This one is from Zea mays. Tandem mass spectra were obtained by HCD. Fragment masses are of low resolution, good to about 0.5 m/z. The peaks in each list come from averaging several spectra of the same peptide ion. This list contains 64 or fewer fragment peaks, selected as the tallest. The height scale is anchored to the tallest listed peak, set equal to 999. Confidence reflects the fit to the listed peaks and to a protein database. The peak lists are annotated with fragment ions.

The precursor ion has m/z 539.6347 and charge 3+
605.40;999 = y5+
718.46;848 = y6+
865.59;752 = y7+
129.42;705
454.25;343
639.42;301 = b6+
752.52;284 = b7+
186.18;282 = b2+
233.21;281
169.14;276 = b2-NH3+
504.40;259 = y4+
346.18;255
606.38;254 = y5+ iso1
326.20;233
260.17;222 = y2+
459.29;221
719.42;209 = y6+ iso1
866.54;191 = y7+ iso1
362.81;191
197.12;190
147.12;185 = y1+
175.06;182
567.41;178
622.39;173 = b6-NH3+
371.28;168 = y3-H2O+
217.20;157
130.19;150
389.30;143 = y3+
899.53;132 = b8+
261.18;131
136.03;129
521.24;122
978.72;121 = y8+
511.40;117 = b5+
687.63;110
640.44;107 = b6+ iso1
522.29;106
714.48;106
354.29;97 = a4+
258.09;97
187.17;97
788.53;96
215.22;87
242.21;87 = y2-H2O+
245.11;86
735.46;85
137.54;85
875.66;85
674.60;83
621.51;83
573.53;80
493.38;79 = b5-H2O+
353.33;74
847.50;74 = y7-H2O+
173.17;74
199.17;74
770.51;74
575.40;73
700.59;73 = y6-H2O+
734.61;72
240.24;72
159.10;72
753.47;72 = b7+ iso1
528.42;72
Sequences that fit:
1. GKPVEQIFITDELK (confidence 0.99)
Mods: none | Intensity explained: 55% | Cleavages seen: 10 of 13 | Order not shown by the fragments: G1-K2, P3-E5